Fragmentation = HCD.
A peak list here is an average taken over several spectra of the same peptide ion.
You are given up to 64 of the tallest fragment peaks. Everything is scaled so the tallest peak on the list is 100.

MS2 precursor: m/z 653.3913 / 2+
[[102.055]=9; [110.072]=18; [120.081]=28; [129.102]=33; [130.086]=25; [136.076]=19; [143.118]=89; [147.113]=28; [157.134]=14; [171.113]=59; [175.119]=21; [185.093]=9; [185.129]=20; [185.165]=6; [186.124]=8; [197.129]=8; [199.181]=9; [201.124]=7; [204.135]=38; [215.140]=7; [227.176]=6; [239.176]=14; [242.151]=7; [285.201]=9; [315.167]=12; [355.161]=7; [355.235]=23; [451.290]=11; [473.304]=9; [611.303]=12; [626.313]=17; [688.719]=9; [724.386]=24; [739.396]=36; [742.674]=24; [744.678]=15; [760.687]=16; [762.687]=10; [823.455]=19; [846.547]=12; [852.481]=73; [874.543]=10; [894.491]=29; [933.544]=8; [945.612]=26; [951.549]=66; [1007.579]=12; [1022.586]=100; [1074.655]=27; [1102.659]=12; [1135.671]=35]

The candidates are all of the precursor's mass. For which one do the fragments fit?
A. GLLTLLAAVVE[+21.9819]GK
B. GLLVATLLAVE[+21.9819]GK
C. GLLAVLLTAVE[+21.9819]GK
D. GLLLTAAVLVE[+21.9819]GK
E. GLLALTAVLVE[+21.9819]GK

Answer C: GLLAVLLTAVE[+21.9819]GK.

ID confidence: 0.99
Peak assignments:
* 147.11 = y1
* 204.14 = y2
* 355.16 = y3
* 626.31 = y6
* 739.40 = y7
* 852.48 = y8
* 951.55 = y9
* 1022.59 = y10
* 1135.67 = y11
* 171.11 = b2
* 355.24 = b4
* 1102.66 = b11
* 129.10 = y1-H2O
* 130.09 = y1-NH3
* 186.12 = y2-H2O
* 933.54 = y9-H2O
* 143.12 = a2
* 1074.66 = a11
* 157.13 = internal-LA-CO
* 185.13 = internal-LA
* 197.13 = internal-LT-H2O
* 199.18 = internal-LL-CO
* 215.14 = internal-LT
* 227.18 = internal-LL